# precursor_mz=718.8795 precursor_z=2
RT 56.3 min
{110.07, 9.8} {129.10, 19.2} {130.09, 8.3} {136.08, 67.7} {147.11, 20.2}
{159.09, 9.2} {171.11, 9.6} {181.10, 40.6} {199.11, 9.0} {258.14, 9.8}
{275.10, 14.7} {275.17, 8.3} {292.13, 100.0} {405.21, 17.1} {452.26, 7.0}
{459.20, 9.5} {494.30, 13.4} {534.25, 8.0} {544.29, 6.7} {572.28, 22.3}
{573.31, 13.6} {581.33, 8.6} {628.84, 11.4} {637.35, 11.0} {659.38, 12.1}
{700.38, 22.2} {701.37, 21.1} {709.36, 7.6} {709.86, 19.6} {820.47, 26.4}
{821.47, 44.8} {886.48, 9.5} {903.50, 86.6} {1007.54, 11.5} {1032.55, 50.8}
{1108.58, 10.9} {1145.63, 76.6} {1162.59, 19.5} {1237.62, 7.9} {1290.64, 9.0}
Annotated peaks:
y1 +K: 147.11
y2 +Q: 275.17
y5 +RVE: 659.38
y7 +PF: 903.50
y7++: 452.26
y8 +E: 1032.55
y9 +I: 1145.63
y9++: 573.31
y10++ +Q: 637.35
b2 +YQ: 292.13
b3 +I: 405.21
b4 +E: 534.25
b9: 1162.59
b10 +Q: 1290.64
y1-H2O: 129.10
y1-NH3: 130.09
y2-NH3: 258.14
y7-NH3: 886.48
y10-NH3++: 628.84
b2-NH3: 275.10
immonium Y: 136.08
Interpretation: YQIEPFRVEQK
P(correct): 0.99
Mods: none; Chemical formula: C66H101N17O19; Matched intensity: 65%; Bond coverage: 7 of 10; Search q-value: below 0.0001; From protein: DNA-directed RNA polymerase subunit alpha (rpoA, A0A412Y7E1); Species: Bacteroides intestinalis; Order taken from the database: P5-F6, R7-E9

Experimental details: Digestion of the proteins employed trypsin. The fragmentation method was HCD, and the measurements were made on Orbitrap Exploris 480.